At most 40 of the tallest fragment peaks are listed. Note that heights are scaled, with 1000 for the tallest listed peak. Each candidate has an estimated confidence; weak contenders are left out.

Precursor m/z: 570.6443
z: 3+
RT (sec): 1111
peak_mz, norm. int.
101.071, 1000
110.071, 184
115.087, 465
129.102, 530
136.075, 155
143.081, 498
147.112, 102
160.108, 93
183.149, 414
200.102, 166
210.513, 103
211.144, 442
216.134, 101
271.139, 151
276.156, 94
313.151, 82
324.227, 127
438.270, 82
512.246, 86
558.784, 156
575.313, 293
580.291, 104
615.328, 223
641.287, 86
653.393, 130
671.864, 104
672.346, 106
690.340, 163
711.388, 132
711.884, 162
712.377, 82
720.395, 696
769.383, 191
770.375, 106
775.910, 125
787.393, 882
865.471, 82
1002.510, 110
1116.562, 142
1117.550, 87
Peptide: AAQPLLNSKPN(+0.98)GNKEK (high, 98%)
Calculated monoisotopic mass: 1708.9108 Da
Matched intensity: 87%
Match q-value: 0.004
Neutral mass: 1708.911 Da
Fragment ions:
101.07: imm(Q)
115.09: a2
129.10: y1-H2O
143.08: b2
147.11: y1
183.15: internal PL-CO
200.10: internal AQ
211.14: internal PL
216.13: internal SK
271.14: b3
276.16: y2
324.23: internal PLL
438.27: internal PLLN
512.25: internal PN(+0.98)GNK
558.78: y10²⁺
575.31: y5
615.33: y11²⁺
641.29: internal PN(+0.98)GNKE
653.39: internal PLLNSK
671.86: y12²⁺
690.34: y6
711.39: y13-H2O²⁺
711.88: y13-NH3²⁺
720.40: y13²⁺
769.38: y7-H2O
775.91: y14-NH3²⁺
787.39: y7
1002.51: y9
1116.56: y10

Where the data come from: Protein cleavage by trypsin. Instrument | Q Exactive HF.